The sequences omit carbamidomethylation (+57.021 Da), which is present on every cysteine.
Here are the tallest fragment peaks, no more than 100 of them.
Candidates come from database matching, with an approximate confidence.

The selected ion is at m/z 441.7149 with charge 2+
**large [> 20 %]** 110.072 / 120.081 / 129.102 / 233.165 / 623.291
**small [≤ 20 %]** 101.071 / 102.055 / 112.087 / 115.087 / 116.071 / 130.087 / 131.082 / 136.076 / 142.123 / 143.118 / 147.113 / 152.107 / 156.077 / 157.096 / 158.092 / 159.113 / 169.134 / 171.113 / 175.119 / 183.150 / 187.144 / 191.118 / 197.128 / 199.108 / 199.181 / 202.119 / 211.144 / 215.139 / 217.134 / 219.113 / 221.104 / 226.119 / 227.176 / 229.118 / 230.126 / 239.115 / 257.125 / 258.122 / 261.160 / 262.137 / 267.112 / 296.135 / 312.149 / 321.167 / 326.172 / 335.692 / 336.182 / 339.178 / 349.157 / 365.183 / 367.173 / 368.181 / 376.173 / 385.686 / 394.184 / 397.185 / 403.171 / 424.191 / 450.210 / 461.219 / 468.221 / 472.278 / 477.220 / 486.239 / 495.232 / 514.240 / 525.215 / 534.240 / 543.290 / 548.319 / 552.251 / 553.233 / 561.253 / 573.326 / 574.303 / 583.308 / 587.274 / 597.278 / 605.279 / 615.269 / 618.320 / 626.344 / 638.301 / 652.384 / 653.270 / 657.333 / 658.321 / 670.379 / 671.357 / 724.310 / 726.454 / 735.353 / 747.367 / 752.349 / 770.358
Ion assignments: 120.08 -> F immonium; 129.10 -> y1-H2O; 130.09 -> y1-NH3; 147.11 -> y1; 217.13 -> a2; 336.18 -> y6-CH4SO++; 365.18 -> y3; 368.18 -> y6++; 461.22 -> y4-CH4SO; 525.22 -> y4; 574.30 -> y5-CH4SO; 638.30 -> y5; 671.36 -> y6-CH4SO; 735.35 -> y6
Top candidate: FPICM[Oxidation]AK
Match probability: 98%
Modifications: oxidation on M5
Formula: C39H63N9O10S2
Calculated monoisotopic mass: 881.4139 Da
Error: +1.5 ppm
Cleavages seen: 5 of 6
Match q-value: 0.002
Observed mass: 881.415 Da
Order not fixed by the main ion series: M5-A6

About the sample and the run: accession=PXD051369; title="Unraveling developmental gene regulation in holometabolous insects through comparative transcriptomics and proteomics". Sample source (organism): Bombyx mori. Sample conditions: material: whole animal; time: pupa, day 3 post-pupation; stage: pupa. Peptides were generated by digestion with trypsin. Spectra from Orbitrap Exploris 480, fragmentation method HCD.